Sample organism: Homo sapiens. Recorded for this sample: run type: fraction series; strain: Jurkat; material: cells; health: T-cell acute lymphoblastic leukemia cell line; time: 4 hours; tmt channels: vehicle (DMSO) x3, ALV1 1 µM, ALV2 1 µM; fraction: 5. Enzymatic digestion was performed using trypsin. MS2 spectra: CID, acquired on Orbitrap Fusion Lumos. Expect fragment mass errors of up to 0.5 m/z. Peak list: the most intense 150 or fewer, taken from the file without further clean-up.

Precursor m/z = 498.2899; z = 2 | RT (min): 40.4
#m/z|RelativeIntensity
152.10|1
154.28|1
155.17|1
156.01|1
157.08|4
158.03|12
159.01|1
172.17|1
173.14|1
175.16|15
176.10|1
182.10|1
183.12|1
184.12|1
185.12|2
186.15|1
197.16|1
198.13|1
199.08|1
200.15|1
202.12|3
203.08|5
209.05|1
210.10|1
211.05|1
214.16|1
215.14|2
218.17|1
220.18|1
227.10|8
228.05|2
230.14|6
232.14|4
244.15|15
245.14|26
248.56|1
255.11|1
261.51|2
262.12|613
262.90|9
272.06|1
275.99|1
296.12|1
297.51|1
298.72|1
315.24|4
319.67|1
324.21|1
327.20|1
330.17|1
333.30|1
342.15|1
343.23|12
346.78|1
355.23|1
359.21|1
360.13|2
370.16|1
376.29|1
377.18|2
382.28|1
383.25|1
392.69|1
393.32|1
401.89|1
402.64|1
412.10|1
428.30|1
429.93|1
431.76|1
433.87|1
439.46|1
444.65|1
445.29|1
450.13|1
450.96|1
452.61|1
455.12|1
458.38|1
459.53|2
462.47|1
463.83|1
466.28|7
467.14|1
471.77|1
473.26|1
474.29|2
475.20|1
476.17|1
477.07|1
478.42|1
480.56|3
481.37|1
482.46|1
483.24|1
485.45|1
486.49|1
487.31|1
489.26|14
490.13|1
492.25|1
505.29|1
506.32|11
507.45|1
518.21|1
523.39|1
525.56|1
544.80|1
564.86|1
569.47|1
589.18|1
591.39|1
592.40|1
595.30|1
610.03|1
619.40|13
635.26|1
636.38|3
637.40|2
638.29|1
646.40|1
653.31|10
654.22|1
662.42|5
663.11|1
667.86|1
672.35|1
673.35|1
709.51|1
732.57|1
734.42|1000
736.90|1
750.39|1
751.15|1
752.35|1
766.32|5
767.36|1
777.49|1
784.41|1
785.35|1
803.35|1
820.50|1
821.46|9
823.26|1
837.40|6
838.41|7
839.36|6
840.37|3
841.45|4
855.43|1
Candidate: (+229.16)-RHPGGSR
Reliability: 0.70
Precursor neutral mass: 994.565 Da
Ions assigned:
| m/z | ion |
|---|---|
| 245.14 | y_2-NH3 |
| 262.12 | y_2 |
| 734.42 | b_5 |